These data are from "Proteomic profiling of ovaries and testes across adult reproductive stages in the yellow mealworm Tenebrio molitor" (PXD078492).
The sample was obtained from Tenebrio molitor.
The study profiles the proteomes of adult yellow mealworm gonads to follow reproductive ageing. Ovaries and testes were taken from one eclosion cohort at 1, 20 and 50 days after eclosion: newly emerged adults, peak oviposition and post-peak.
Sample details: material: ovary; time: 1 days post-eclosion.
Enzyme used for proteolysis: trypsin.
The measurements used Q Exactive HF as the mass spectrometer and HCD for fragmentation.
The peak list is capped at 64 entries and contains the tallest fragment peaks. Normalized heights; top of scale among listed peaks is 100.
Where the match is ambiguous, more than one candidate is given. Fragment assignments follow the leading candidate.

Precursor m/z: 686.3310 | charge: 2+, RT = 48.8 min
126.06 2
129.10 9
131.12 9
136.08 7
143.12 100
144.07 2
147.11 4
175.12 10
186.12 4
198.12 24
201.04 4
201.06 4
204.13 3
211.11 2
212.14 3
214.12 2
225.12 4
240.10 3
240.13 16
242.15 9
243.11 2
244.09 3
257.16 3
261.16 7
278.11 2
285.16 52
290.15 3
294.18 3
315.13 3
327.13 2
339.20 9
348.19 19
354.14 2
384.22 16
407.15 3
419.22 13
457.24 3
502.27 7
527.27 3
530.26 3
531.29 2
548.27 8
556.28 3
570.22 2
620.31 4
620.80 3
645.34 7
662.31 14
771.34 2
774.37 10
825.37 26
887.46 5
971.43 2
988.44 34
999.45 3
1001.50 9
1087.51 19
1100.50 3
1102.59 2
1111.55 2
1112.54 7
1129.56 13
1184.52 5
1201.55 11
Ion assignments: y1 +K (147.11); y2 +G (204.13); y3 +G (261.16); y4 +S (348.19); y5 +A (419.22); y6 +E (548.27); y7 +N (662.31); y8 +Y (825.37); y9 +Y (988.44); y10 +V (1087.51); y11 +N (1201.55); b2 +[+57.0215]-IN (285.16); b3 +V (384.22); y1-H2O (129.10); y2-H2O (186.12); y11-NH3 (1184.52); b4-NH3 (530.26); a1 (143.12); a2 (257.16); internal NV (214.12); internal NE (244.09); internal YN (278.11); internal NEA (315.13); internal YY (327.13); internal YNE (407.15); internal YYNE (570.22); imm. Y (136.08)
Top candidate: [+57.0215]-INVYYNEASGGK (0.85)
Formula: C60H90N16O21
Calculated mass: 1370.6466 Da
Share of listed intensity explained: 65%
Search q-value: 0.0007
From protein: Tubulin beta chain (GEV33_009963, A0A8J6H6I7)
Residues: 47-58
Protein's organism: Tenebrio molitor
Neutral mass: 1370.647 Da
Order not fixed by the main ion series: none